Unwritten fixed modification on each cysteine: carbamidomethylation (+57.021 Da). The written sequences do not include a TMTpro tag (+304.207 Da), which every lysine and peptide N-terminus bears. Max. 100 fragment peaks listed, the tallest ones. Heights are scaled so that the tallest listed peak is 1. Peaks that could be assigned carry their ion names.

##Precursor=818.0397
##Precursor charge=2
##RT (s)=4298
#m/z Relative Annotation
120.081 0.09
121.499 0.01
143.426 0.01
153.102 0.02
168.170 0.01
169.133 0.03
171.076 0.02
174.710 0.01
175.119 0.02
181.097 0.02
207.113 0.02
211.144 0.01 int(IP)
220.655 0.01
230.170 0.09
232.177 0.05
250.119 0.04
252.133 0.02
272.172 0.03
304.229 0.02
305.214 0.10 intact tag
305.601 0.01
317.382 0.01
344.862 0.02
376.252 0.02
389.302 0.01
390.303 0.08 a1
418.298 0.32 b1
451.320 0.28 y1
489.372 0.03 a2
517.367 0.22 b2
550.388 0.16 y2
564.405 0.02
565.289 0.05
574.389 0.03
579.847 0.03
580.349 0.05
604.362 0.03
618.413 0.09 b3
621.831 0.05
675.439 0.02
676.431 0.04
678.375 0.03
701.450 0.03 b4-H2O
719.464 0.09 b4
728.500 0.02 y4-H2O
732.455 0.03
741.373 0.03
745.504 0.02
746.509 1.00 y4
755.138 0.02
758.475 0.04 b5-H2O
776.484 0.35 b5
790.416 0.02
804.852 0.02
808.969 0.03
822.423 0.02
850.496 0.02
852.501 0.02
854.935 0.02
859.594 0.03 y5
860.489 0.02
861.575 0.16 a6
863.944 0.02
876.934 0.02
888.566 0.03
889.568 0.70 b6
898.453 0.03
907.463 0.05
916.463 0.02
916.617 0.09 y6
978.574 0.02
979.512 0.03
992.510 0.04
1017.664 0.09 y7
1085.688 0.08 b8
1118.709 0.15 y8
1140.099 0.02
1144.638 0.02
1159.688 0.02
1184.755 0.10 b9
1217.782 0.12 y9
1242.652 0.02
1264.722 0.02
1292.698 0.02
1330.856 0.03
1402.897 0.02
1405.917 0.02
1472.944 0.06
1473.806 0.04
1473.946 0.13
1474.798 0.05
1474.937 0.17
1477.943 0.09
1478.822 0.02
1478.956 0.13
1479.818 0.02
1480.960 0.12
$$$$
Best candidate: LVTTGIPVVK (high)
Monoisotopic mass: 1634.0628 Da
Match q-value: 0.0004
Protein: Bridge-like lipid transfer protein family member 2 (Bltp2, Q5SYL3)
Protein's organism: Mus musculus
Neutral mass: 1634.065 Da

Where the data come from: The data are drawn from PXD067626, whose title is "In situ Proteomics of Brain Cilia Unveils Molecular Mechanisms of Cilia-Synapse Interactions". Biological source: Mus musculus. Experimental condition: extract: streptavidin-enriched biotinylated proteins; fraction: fraction 11. The proteins were cleaved with trypsin. Ions fragmented via HCD.